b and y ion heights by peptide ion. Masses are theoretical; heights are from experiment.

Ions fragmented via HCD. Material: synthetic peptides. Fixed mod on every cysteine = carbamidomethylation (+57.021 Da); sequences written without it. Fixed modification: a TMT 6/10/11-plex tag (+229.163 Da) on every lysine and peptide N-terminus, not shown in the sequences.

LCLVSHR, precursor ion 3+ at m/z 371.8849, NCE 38
mz:156.593 ab:5 y2^2
mz:175.119 ab:59 y1
mz:200.109 ab:3 y3^2
mz:312.178 ab:13 y2
mz:343.254 ab:57 b1
mz:399.210 ab:78 y3
mz:498.278 ab:25 y4
mz:503.285 ab:100 b2
mz:611.362 ab:3 y5
mz:616.369 ab:13 b3

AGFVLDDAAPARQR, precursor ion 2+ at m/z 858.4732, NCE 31
mz:175.119 ab:26 y1
mz:301.207 ab:16 b1
mz:303.178 ab:9 y2
mz:358.229 ab:8 b2
mz:385.225 ab:3 y7^2
mz:442.738 ab:5 y8^2
mz:459.279 ab:2 y3
mz:505.297 ab:19 b3
mz:604.366 ab:24 b4
mz:606.328 ab:2 y11^2
mz:627.369 ab:11 y5
mz:679.862 ab:2 y12^2
mz:698.406 ab:6 y6
mz:707.388 ab:7 b12^2
mz:708.373 ab:7 y13^2
mz:717.450 ab:13 b5
mz:769.443 ab:96 y7
mz:771.417 ab:18 b13^2
mz:832.477 ab:100 b6
mz:884.470 ab:70 y8
mz:947.504 ab:84 b7
mz:999.497 ab:4 y9
mz:1018.541 ab:6 b8
mz:1089.578 ab:10 b9
mz:1112.581 ab:4 y10
mz:1211.649 ab:2 y11
mz:1413.769 ab:1 b12
mz:1415.739 ab:3 y13
mz:1541.827 ab:3 b13

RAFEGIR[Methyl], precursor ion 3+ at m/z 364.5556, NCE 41
mz:189.135 ab:100 y1
mz:193.639 ab:29 b1^2
mz:229.158 ab:5 b2^2
mz:302.219 ab:9 y2
mz:302.692 ab:5 b3^2
mz:359.240 ab:63 y3
mz:367.213 ab:14 b4^2
mz:386.271 ab:3 b1
mz:395.724 ab:10 b5^2
mz:488.283 ab:29 y4
mz:635.351 ab:13 y5
mz:706.388 ab:14 y6
mz:733.419 ab:3 b4
mz:790.441 ab:2 b5

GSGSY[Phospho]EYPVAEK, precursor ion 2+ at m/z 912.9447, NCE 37
mz:287.192 ab:28 b1
mz:374.224 ab:23 b2
mz:376.276 ab:86 y1
mz:431.245 ab:19 b3
mz:505.318 ab:38 y2
mz:518.277 ab:17 b4
mz:576.355 ab:61 y3
mz:675.424 ab:9 y4
mz:761.307 ab:8 b5
mz:772.477 ab:100 y5
mz:890.349 ab:51 b6
mz:935.540 ab:25 y6
mz:1053.413 ab:55 b7
mz:1064.583 ab:9 y7
mz:1249.534 ab:14 b9
mz:1320.571 ab:10 b10
mz:1449.614 ab:10 b11
mz:1451.666 ab:6 y10

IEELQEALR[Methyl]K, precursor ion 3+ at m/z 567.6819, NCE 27
mz:343.254 ab:16 b1
mz:365.760 ab:100 y4^2
mz:376.276 ab:39 y1
mz:472.297 ab:11 b2
mz:550.853 ab:63 y7^2
mz:601.339 ab:31 b3
mz:615.374 ab:37 y8^2
mz:663.385 ab:20 b9^2
mz:679.896 ab:36 y9^2
mz:714.424 ab:18 b4
mz:842.482 ab:8 b5
mz:971.525 ab:23 b6
mz:1042.562 ab:8 b7

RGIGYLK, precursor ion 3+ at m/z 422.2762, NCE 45
mz:193.639 ab:20 b1^2
mz:222.150 ab:13 b2^2
mz:278.692 ab:3 b3^2
mz:307.203 ab:11 b4^2
mz:376.276 ab:100 y1
mz:386.271 ab:16 b1
mz:388.734 ab:7 b5^2
mz:443.293 ab:16 b2
mz:489.360 ab:37 y2
mz:556.377 ab:3 b3
mz:613.398 ab:14 b4
mz:652.423 ab:4 y3
mz:709.445 ab:7 y4
mz:776.462 ab:6 b5

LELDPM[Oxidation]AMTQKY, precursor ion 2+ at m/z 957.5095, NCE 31
mz:343.254 ab:11 b1
mz:472.297 ab:22 b2
mz:539.339 ab:9 y2
mz:585.381 ab:11 b3
mz:667.398 ab:9 y3
mz:700.408 ab:100 b4
mz:768.445 ab:9 y4
mz:797.461 ab:2 b5
mz:866.973 ab:5 b11^2
mz:899.486 ab:3 y5
mz:970.523 ab:8 y6
mz:1146.574 ab:2 b8
mz:1214.611 ab:19 y8
mz:1329.638 ab:3 y9
mz:1442.722 ab:2 y10
mz:1571.765 ab:2 y11

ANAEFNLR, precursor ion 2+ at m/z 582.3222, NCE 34
mz:175.119 ab:100 y1
mz:288.203 ab:13 y2
mz:301.207 ab:34 b1
mz:375.201 ab:2 y6^2
mz:402.246 ab:5 y3
mz:415.250 ab:19 b2
mz:486.287 ab:26 b3
mz:549.314 ab:42 y4
mz:615.330 ab:89 b4
mz:678.357 ab:5 y5
mz:749.394 ab:9 y6
mz:762.398 ab:24 b5
mz:863.437 ab:18 y7
mz:876.441 ab:37 b6
mz:989.525 ab:12 b7

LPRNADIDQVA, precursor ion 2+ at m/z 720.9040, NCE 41
mz:189.123 ab:3 y2
mz:343.254 ab:22 b1
mz:391.248 ab:2 b5^2
mz:448.761 ab:65 b6^2
mz:505.303 ab:5 b7^2
mz:562.817 ab:100 b8^2
mz:596.408 ab:2 b3
mz:626.846 ab:19 b9^2
mz:676.380 ab:2 b10^2
mz:781.488 ab:1 b5
mz:896.515 ab:20 b6
mz:1009.599 ab:2 b7
mz:1098.554 ab:7 y10
mz:1124.626 ab:24 b8
mz:1252.685 ab:4 b9

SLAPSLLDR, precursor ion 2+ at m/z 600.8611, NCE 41
mz:175.119 ab:100 y1
mz:290.146 ab:6 y2
mz:317.202 ab:38 b1
mz:403.230 ab:4 y3
mz:430.286 ab:42 b2
mz:501.323 ab:64 b3
mz:516.314 ab:4 y4
mz:598.376 ab:4 b4
mz:603.346 ab:4 y5
mz:685.408 ab:39 b5
mz:700.399 ab:23 y6
mz:771.436 ab:12 y7
mz:798.492 ab:15 b6
mz:884.520 ab:10 y8
mz:911.576 ab:3 b7
mz:1026.603 ab:11 b8